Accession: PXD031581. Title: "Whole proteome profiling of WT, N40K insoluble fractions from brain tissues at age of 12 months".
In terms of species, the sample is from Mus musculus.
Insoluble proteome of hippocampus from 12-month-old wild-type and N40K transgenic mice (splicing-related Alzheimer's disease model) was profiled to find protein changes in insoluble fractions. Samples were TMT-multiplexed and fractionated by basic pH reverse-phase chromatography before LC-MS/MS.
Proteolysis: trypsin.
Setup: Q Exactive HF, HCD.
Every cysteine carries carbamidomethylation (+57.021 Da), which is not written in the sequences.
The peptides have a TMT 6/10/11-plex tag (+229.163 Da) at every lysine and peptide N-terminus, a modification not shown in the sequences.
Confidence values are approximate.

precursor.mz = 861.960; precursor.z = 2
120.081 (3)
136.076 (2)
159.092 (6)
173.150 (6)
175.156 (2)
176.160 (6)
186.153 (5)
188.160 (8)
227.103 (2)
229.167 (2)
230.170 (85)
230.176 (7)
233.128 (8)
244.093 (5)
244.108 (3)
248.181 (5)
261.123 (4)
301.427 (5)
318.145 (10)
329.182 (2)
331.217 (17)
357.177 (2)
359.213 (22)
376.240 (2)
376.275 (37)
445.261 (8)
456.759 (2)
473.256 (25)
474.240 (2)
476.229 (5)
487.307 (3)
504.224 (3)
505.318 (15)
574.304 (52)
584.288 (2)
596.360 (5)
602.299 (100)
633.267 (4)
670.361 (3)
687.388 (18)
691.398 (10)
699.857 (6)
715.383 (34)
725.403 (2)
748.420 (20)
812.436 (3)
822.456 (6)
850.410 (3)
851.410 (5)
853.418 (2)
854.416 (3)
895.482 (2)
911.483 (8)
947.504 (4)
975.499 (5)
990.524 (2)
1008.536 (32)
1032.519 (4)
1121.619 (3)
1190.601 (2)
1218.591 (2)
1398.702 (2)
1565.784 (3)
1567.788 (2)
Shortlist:
- ENELPYGWEK | 0.99
Modifications: only the fixed ones
Theoretical neutral mass: 1721.9030 Da
Cleavages seen: 9 of 9
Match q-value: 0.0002
Measured neutral mass: 1721.905 Da
Residues whose order the peaks leave open: none
Peak annotations:
120.081 (3) ?
136.076 (2) Imm-Y
159.092 (6) Imm-W
173.150 (6) ?
175.156 (2) ?
176.160 (6) ?
186.153 (5) ?
188.160 (8) ?
227.103 (2) ?
229.167 (2) ?
230.170 (85) intact tag
230.176 (7) ?
233.128 (8) PY-CO internal
244.093 (5) NE internal
244.108 (3) GW internal
248.181 (5) ?
261.123 (4) PY internal
301.427 (5) ?
318.145 (10) PYG internal
329.182 (2) ?
331.217 (17) a1
357.177 (2) NEL internal
359.213 (22) b1
376.240 (2) ?
376.275 (37) y1
445.261 (8) a2
456.759 (2) ?
473.256 (25) b2
474.240 (2) ?
476.229 (5) ?
487.307 (3) y2-H2O
504.224 (3) PYGW internal
505.318 (15) y2
574.304 (52) a3
584.288 (2) b3-H2O
596.360 (5) ?
602.299 (100) b3
633.267 (4) PYGWE internal
670.361 (3) ?
687.388 (18) a4
691.398 (10) y3
699.857 (6) ?
715.383 (34) b4
725.403 (2) ?
748.420 (20) y4
812.436 (3) b5
822.456 (6) ?
850.410 (3) ?
851.410 (5) ?
853.418 (2) ?
854.416 (3) ?
895.482 (2) ?
911.483 (8) y5
947.504 (4) a6
975.499 (5) b6
990.524 (2) y6-H2O
1008.536 (32) y6
1032.519 (4) b7
1121.619 (3) y7
1190.601 (2) a8
1218.591 (2) b8
1398.702 (2) ?
1565.784 (3) ?
1567.788 (2) ?